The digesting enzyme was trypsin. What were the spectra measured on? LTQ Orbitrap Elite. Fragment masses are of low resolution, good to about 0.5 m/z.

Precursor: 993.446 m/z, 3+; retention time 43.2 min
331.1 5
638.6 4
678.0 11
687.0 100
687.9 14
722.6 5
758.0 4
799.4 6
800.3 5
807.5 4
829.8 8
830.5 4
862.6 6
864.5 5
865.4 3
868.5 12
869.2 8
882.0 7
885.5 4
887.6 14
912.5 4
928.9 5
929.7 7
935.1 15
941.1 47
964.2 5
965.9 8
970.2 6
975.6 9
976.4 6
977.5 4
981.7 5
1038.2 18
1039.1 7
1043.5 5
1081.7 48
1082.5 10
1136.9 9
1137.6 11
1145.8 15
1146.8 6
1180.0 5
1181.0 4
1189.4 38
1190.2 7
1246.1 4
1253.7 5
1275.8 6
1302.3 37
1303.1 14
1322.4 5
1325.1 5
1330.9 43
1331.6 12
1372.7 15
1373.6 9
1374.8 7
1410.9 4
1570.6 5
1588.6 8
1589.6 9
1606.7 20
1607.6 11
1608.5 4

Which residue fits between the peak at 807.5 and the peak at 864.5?
For a gap of 57.0, the match is glycine (G), with residue mass 57.0.

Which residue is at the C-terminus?
Residue: lysine (K).

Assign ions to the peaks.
[(331.1, "y3+"), (807.5, "y7+"), (864.5, "y8+"), (1275.8, "y12+"), (1372.7, "y13+"), (687.0, "y13++"), (722.6, "y14++"), (758.0, "y15++"), (829.8, "y17++"), (965.9, "y20++"), (1038.2, "y22++"), (1081.7, "y23++"), (1145.8, "y24++"), (1189.4, "y25++"), (1253.7, "y26++"), (1302.3, "y27++"), (868.5, "y27+++"), (1330.9, "y28++"), (887.6, "y28+++"), (1410.9, "y29++"), (941.1, "y29+++"), (1606.7, "b18+"), (975.6, "y9-H2O+"), (799.4, "b8-H2O+"), (1588.6, "b18-H2O+"), (1589.6, "b18-NH3+"), (935.1, "y29-H2O+++ or y29-NH3+++"), (1136.9, "y24-H2O++ or y24-NH3++"), (865.4, "y8+ iso1"), (1373.6, "y13+ iso1"), (1607.6, "b18+ iso1")]

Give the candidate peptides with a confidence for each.
ASC[Carbamidomethyl]GPESQSSGGSQGSAAPPGKEGPYSEPSK
Probability correct: 0.99

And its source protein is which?
PALM2 and AKAP2 fusion (PALM2AKAP2, A0A8I3NMJ8), residues 1086 to 1116; it is shared, with other genes numbering 7.

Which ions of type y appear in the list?
y3, y7, y8, y12, y13, y14, y15, y17, y20, y22, y23, y24, y25, y26, y27, y28 and y29.